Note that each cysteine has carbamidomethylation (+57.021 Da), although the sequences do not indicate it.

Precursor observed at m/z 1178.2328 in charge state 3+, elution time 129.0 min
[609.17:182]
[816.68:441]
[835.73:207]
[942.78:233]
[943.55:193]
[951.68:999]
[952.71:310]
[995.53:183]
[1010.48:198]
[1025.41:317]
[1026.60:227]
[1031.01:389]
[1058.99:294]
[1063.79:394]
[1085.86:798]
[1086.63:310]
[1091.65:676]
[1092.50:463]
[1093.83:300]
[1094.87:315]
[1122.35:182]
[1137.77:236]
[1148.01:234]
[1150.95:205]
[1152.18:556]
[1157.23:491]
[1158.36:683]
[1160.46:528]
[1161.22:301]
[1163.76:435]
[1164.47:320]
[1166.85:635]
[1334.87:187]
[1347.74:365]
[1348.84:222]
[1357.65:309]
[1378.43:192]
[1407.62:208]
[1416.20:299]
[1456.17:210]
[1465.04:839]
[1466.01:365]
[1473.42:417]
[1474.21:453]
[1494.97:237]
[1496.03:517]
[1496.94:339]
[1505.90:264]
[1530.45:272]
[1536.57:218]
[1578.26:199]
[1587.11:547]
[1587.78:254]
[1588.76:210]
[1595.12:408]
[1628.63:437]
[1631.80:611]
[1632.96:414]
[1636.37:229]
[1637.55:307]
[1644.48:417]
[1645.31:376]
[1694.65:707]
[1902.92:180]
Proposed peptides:
* LFVGGLNFNTDEQALEDHFSSFGPISEVVVVK, carrying a calcium ion in place of two protons (+37.947 Da) at an undetermined site 40%
Precursor neutral mass: 3531.677 Da
Fragment annotation: 816.68 [y15 2+]; 951.68 [b17 2+]; 1031.01 [y19 2+]; 1091.65 [y30 3+]; 1093.83 [b19 2+]; 1094.87 [y20 2+]; 1347.74 [y13]; 1348.84 [y13 13C]; 1407.62 [y25-H2O 2+]; 1473.42 [y26 2+ or b13]; 1494.97 [y14]; 1496.03 [b27 2+]; 1530.45 [y27 2+]; 1536.57 [b28-H2O 2+ or b28-NH3 2+]; 1578.26 [y29-H2O 2+]; 1587.11 [y29 2+]; 1595.12 [b29 2+]; 1631.80 [y15]; 1632.96 [y15 13C]; 1644.48 [b30 2+]

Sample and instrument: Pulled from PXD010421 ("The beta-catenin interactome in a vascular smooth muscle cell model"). Sampled organism(s): Rattus norvegicus. Experimental condition: strain: A10 (ATCC CRL-1476); material: aortic vascular smooth muscle cells; medium: high glucose DMEM with 10% fetal bovine serum; treatment: rabbit serum control pull-down; extract: immunoprecipitate eluate. The proteins had been digested by trypsin. Setup: LTQ Orbitrap Elite, CID. Fragments were measured at unit resolution, so match them within 0.5 m/z.